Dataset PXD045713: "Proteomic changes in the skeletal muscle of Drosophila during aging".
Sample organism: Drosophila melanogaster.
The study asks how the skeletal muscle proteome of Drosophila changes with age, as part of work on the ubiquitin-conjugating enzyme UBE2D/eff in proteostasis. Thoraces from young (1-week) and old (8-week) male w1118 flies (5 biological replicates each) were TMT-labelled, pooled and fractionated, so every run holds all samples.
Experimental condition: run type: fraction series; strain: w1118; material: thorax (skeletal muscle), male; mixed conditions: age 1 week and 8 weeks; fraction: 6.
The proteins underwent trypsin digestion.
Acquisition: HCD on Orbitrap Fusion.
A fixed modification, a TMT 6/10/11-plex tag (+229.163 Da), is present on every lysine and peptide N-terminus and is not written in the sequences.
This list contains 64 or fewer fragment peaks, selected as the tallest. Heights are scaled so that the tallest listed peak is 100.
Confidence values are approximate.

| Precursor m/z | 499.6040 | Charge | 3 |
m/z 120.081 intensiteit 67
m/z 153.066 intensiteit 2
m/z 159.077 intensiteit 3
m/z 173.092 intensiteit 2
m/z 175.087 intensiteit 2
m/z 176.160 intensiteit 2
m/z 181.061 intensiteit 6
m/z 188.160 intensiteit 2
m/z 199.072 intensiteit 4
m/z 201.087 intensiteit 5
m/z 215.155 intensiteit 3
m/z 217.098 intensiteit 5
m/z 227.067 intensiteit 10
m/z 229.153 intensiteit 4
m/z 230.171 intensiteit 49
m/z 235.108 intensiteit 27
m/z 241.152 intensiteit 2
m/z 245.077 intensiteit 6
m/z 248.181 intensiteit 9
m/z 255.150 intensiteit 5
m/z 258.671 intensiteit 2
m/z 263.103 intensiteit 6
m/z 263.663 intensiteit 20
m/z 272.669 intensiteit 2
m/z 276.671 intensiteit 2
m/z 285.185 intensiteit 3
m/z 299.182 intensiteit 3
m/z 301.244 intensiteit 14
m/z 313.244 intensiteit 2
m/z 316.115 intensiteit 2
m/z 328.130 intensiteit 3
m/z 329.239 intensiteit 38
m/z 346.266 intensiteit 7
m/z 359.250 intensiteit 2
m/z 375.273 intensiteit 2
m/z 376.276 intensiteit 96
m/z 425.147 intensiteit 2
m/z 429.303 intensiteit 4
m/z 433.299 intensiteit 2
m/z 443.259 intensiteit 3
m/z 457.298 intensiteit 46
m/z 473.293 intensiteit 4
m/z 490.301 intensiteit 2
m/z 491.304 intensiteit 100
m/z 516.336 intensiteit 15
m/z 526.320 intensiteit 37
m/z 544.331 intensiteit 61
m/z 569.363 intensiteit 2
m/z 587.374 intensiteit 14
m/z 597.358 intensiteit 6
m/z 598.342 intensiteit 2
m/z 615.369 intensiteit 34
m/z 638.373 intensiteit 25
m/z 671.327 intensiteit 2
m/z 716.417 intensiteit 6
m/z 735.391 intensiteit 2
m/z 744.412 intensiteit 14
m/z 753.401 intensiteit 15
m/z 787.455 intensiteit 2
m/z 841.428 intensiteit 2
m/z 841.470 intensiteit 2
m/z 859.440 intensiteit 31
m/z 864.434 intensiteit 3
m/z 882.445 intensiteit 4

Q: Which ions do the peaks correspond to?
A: y1 +K = 376.276 | y2 +D = 491.304 | y3 +F = 638.373 | y4 +D = 753.401 | y5 +E = 882.445 | b1 +V = 329.239 | b2 +Q = 457.298 | b3 +S = 544.331 | b4 +A = 615.369 | b5 +E = 744.412 | b6 +D = 859.440 | y1-NH3 = 359.250 | y2-H2O = 473.293 | y4-H2O = 735.391 | y5-H2O = 864.434 | b3-H2O = 526.320 | b4-H2O = 597.358 | b4-NH3 = 598.342 | b6-H2O = 841.428 | a1 = 301.244 | a2 = 429.303 | a3 = 516.336 | a4 = 587.374 | a5 = 716.417 | int. SA = 159.077 | int. AE-CO = 173.092 | int. AE = 201.087 | int. ED-H2O = 227.067 | int. DF-CO = 235.108 | int. ED = 245.077 | int. DF = 263.103 | int. AED = 316.115 | Imm-F = 120.081 | intact tag = 230.171

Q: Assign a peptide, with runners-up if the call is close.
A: VQSAEDFDK
ID confidence: 0.99
Also possible: -

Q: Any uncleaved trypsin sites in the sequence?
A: No site was missed.

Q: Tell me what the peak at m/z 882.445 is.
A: You are looking at y5 at m/z 882.445, which corresponds to the last 5 residues (EDFDK), charge 1+.